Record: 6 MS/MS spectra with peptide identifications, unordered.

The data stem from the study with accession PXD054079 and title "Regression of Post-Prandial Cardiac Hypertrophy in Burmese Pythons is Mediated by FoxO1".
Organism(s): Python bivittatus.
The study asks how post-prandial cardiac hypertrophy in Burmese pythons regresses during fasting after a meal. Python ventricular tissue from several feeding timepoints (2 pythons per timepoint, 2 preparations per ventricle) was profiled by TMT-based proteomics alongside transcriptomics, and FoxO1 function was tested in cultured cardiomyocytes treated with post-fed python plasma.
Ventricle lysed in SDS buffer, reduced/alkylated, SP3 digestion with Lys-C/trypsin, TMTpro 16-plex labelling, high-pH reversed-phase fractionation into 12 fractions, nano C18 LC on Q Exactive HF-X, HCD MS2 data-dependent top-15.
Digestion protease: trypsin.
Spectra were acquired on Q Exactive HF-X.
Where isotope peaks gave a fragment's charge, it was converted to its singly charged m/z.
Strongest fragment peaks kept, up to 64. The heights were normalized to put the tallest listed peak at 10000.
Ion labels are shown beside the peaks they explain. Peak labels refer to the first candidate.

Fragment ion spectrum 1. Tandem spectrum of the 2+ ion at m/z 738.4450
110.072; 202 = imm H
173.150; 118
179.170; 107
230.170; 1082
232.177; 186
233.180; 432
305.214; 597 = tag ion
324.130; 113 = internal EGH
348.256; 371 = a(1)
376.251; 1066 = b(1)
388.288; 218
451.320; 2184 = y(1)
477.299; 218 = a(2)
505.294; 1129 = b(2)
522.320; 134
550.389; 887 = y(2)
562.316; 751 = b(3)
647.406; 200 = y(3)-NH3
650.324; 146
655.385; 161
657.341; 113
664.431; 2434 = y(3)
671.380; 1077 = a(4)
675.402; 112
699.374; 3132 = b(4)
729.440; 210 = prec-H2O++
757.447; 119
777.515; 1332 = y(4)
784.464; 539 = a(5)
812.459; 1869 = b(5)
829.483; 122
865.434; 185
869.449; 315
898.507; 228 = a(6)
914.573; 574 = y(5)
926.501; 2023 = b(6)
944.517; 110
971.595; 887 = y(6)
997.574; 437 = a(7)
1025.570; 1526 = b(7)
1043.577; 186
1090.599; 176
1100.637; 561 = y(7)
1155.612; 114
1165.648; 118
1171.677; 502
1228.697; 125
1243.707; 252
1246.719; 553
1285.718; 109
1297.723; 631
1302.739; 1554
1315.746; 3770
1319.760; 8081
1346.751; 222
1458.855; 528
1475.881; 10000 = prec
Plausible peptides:
* (+304.21)-AEGHINVK(+304.21), 0.99
Elemental formula: C53[13C]14H112N14[15N]4O18
Share of listed intensity explained: 63%

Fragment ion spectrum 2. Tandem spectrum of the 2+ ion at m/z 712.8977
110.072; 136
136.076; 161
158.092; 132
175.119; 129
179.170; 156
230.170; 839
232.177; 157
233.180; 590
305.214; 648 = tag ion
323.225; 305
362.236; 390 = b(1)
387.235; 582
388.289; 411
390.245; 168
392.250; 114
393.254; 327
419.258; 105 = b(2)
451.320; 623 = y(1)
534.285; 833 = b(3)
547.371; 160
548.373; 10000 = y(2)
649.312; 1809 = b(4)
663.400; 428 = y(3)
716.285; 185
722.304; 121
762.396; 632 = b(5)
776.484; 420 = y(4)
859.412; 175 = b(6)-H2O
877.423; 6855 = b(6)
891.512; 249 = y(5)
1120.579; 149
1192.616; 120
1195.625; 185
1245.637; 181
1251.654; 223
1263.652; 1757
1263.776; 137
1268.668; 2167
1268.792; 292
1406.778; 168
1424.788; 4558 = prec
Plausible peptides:
* (+304.21)-GGDDLDPK(+304.21), 0.99
Elemental formula: C49[13C]14H103N11[15N]4O21
Share of listed intensity explained: 73%

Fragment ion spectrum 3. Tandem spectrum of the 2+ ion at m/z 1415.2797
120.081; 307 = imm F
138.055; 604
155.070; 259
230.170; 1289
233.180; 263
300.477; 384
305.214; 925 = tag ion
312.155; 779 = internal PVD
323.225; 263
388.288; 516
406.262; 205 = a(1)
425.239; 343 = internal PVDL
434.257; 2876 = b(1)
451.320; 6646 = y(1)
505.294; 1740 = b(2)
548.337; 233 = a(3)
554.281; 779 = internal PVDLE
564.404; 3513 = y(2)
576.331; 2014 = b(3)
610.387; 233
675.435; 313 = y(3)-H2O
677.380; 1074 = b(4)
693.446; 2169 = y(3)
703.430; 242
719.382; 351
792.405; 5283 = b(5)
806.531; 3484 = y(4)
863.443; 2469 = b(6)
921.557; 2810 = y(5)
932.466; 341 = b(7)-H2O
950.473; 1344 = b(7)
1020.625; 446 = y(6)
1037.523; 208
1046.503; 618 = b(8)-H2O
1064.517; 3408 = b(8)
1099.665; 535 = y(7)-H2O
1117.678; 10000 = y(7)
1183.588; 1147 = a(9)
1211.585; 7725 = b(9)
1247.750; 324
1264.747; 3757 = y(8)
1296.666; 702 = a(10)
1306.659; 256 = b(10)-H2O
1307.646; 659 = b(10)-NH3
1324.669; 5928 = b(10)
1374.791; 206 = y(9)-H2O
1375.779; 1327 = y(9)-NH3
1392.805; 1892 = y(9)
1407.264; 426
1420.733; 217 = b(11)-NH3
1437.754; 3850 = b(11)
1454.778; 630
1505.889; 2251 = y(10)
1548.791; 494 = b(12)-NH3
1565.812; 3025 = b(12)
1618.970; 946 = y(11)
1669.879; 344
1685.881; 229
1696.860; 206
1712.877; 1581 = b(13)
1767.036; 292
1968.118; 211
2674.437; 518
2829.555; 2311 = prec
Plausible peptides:
* (+304.21)-EAATDASNFIIQFPVDLEIK(+304.21), 0.99
Elemental formula: C117[13C]14H207N25[15N]4O39
Share of listed intensity explained: 92%

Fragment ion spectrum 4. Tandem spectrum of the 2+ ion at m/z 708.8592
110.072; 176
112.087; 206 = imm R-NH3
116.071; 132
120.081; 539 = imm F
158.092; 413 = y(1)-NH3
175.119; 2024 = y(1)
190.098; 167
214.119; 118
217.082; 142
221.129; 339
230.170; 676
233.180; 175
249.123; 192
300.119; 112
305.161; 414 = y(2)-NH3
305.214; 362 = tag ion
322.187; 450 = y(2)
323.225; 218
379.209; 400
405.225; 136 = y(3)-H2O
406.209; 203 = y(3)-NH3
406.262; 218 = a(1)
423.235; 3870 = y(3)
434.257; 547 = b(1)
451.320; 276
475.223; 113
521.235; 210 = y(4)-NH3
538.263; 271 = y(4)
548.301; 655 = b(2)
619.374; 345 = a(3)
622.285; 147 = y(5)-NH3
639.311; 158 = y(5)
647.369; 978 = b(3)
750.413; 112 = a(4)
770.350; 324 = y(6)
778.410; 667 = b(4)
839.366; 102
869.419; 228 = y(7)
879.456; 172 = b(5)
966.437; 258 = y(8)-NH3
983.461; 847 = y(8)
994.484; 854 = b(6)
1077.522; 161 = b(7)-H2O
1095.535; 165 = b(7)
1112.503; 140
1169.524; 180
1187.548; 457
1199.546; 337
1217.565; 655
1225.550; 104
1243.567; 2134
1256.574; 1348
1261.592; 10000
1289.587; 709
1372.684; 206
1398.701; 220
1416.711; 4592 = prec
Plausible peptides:
* (+304.21)-ENVMTDTFR, 0.99
Elemental formula: C54[13C]7H98N14[15N]2O20S
Share of listed intensity explained: 51%

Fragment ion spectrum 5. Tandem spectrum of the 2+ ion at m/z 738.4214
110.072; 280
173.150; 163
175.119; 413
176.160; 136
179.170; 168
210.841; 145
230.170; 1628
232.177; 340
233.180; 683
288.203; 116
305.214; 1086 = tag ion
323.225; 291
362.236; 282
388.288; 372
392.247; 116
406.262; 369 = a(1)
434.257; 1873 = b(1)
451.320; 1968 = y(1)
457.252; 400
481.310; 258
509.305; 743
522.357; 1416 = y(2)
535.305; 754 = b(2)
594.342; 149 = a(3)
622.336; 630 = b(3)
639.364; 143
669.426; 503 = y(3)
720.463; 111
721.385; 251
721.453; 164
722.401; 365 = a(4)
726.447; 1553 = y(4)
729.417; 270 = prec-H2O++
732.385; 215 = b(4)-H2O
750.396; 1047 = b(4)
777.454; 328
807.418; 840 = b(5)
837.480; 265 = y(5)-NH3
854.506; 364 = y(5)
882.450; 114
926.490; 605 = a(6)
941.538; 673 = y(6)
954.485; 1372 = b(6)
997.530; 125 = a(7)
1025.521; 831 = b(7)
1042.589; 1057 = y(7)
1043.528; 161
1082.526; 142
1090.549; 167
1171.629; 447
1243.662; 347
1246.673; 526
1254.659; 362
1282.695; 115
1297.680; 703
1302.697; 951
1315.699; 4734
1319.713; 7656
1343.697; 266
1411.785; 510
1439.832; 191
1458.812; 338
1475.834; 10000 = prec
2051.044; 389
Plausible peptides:
* (+304.21)-ETSQGFAK(+304.21), 0.99
Elemental formula: C53[13C]14H108N12[15N]4O20
Share of listed intensity explained: 52%

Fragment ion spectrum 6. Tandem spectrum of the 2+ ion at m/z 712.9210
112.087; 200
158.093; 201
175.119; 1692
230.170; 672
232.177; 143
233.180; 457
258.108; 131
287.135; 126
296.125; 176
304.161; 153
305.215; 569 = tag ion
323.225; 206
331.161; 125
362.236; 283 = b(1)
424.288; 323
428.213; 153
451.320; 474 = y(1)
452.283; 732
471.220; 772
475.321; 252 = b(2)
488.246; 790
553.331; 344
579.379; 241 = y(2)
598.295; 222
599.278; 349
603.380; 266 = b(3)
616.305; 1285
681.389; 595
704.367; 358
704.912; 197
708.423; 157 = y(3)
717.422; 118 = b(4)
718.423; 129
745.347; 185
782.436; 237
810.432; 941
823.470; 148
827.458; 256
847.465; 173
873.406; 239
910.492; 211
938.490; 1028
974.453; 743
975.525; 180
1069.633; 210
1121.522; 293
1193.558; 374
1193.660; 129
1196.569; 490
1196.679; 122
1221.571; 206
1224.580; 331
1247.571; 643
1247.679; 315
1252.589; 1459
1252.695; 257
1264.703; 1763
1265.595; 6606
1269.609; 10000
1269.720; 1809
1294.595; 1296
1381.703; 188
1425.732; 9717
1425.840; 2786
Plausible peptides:
* (+304.21)-GLQNEQK(+304.21), 0.90
Elemental formula: C49[13C]14H107N13[15N]4O19
Share of listed intensity explained: 4%